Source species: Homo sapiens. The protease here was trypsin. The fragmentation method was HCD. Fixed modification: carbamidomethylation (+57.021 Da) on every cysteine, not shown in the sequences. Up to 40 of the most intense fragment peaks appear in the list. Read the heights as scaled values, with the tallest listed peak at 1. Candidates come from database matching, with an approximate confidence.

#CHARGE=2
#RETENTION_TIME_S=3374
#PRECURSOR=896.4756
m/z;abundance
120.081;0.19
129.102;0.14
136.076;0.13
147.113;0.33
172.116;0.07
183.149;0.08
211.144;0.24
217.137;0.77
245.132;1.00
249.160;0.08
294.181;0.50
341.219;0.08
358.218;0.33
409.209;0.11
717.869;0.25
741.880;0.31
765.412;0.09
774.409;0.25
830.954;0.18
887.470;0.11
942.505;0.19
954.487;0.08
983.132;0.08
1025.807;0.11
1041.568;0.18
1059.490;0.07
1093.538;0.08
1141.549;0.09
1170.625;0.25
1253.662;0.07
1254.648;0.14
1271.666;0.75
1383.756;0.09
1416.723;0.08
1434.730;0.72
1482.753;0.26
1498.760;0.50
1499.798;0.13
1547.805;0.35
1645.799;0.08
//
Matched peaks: 147.113 (y1), 294.181 (y2), 409.209 (y3), 942.505 (y7), 1041.568 (y8), 1170.625 (y9), 1271.666 (y10), 1434.730 (y11), 717.869 (y11 2+), 1547.805 (y12), 774.409 (y12 2+), 830.954 (y13 2+), 245.132 (b2), 358.218 (b3), 1498.760 (b12), 129.102 (y1-H2O), 1253.662 (y10-H2O), 1254.648 (y10-NH3), 1416.723 (y11-H2O), 765.412 (y12-H2O 2+), 217.137 (a2), 887.470 (parent-H2O 2+), 120.081 (immonium F), 136.076 (immonium Y)
Putative peptide: MLLYTEVTRYLDFK (0.99)
Mods: none; Calculated mass: 1790.9277 Da; Precursor mass error: +5.0 ppm; Intensity explained: 80%; Order not shown by the fragments: T8-L11